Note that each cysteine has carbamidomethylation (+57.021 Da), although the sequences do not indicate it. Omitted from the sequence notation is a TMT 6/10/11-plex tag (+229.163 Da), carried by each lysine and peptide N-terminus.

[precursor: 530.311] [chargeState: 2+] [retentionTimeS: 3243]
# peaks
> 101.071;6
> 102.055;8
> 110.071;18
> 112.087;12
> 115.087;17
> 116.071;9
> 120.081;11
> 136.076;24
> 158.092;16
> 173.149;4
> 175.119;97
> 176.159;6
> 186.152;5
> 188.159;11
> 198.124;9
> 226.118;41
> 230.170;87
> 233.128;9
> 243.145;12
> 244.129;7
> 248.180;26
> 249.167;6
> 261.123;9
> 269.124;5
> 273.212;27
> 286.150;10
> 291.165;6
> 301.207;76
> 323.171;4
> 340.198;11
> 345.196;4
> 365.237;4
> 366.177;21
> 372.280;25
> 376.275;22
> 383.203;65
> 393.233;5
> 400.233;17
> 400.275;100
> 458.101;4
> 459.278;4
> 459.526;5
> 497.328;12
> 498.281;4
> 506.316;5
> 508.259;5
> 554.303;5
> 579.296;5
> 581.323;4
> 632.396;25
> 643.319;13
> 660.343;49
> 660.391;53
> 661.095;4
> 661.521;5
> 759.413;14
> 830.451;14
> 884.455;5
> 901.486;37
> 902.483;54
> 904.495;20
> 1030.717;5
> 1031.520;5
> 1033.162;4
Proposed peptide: AVPYPQR
Conf.: 98%
Modifications: only the fixed ones
Monoisotopic mass: 1058.6076 Da
Explained intensity: 66%
From protein: Beta-casein (CSN2, P02666)
Location: 192-198
Organism: Bos taurus
Precursor neutral mass: 1058.607 Da
Residues whose order the peaks leave open: P5-Q6
Peak assignments:
101.071: imm(Q)
112.087: imm(R-NH3)
136.076: imm(Y)
158.092: y1-NH3
175.119: y1
198.124: int(PQ-CO)
226.118: int(PQ)
230.170: cleaved tag
233.128: int(PY-CO)
261.123: int(PY)
273.212: a1
286.150: y2-NH3
301.207: b1
372.280: a2
383.203: y3-NH3
400.233: y3
400.275: b2
497.328: b3
632.396: a4
643.319: y5-NH3
660.343: y5
660.391: b4
759.413: y6

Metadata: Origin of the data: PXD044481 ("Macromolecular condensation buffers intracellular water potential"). Sample from Mus musculus. Conditions of this sample: material: primary lung fibroblasts; tmt channels: control, hypoosmotic, hyperosmotic, low temperature, high temperature (duplicates) mixed in one run. Proteins were digested with trypsin. Peptides were fragmented with HCD and the spectra were recorded on Q Exactive.